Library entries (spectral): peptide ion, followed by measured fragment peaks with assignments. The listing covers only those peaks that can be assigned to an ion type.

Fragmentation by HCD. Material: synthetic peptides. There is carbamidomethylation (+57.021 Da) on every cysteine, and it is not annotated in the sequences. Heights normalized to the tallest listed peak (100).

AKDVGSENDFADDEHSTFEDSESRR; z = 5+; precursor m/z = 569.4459
110.071; 34 <imm. H>
120.081; 100 <imm. F>
175.119; 26 <y1>
200.140; 11 <b2>
209.630; 15 <y3++>
217.081; 8 <internal SE>
230.077; 10 <internal ND>
249.098; 8 <internal EH-H2O>
267.108; 9 <internal EH>
272.125; 9 <internal DVG>
315.166; 15 <b3>
317.667; 65 <y5++>
375.181; 14 <y6++>
414.236; 11 <b4>
450.873; 22 <y11+++>
513.234; 11 <y8++>
558.289; 8 <b6>
563.761; 23 <y9++>
594.250; 41 <y15+++>
598.269; 10 <y10-H2O++>
607.276; 84 <y10++>
634.328; 15 <y5>
666.798; 9 <y11-H2O++>
667.303; 11 <y11-H2O++ isotope>
675.806; 47 <y11++>
731.324; 13 <y12-H2O++>
740.326; 26 <y12++>
797.840; 24 <y13++>
846.848; 8 <y14-NH3++>
855.353; 28 <y14++>
890.872; 21 <y15++>
Confidence in the match: near certain